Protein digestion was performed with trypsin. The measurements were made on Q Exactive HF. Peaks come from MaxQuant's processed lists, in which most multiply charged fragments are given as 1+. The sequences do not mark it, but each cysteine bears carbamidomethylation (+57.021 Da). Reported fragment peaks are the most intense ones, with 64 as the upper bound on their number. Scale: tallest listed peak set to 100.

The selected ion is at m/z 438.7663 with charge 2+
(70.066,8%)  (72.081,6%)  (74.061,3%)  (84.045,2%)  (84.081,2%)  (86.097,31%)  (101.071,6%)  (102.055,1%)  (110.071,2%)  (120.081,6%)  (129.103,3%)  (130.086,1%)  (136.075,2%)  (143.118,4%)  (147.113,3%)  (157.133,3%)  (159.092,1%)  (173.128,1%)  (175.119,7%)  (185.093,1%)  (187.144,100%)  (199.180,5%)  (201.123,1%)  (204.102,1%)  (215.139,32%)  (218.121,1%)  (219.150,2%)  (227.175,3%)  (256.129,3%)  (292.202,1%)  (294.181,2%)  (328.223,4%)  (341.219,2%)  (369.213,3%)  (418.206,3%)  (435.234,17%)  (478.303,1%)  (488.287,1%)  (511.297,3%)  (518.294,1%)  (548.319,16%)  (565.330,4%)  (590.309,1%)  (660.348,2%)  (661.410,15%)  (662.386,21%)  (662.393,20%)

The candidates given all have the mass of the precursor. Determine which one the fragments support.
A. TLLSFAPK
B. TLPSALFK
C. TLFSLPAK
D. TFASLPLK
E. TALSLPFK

B.

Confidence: 90%
Annotation: 70.066 -> imm P, 74.061 -> a(1), 84.081 -> imm K-NH3, 86.097 -> imm L/I, 120.081 -> imm F, 129.103 -> y(1)-H2O, 130.086 -> y(1)-NH3, 147.113 -> y(1), 185.093 -> internal PS, 187.144 -> a(2), 215.139 -> b(2), 256.129 -> internal PSA, 294.181 -> y(2), 369.213 -> internal LPSA, 478.303 -> y(4), 565.330 -> y(5), 662.386 -> y(6)